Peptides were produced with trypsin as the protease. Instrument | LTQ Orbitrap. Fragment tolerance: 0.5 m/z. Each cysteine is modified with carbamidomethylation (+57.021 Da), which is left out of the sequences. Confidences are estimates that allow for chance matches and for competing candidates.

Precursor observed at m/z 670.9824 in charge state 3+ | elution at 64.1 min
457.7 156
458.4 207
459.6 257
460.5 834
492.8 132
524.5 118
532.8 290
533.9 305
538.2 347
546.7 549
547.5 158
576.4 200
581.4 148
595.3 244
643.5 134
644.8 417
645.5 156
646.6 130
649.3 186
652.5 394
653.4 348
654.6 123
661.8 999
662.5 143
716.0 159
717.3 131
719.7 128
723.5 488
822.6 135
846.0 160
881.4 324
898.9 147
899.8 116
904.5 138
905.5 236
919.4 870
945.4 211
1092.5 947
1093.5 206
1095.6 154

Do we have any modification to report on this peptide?
Yes. On the peptide: a heavy SILAC label on K17.

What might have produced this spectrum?
1) CCNHPYLFPVAAMEAPK[+6.0201]: very strong

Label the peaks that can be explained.
581.4: y(5)
652.5: y(6)
723.5: y(7)
822.6: y(8)
919.4: y(9)
460.5: y(9)^2+
533.9: y(10)^2+
945.4: b(7)
1092.5: b(8)
546.7: b(8)^2+
595.3: b(9)^2+
644.8: b(10)^2+
716.0: b(12)^2+
881.4: b(15)^2+
846.0: b(14)^2+ or y(15)^2+
1093.5: b(8) 13C

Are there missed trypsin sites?
No missed sites.

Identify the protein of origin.
Chromodomain-helicase-DNA-binding protein 4 (Chd4, Q6PDQ2), residues 1011 to 1027.

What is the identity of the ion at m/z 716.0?
m/z 716.0 is b(12)^2+: the first 12 residues (CCNHPYLFPVAA), charge 2+.

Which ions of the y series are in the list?
y5, y6, y7, y8, y9 and y10.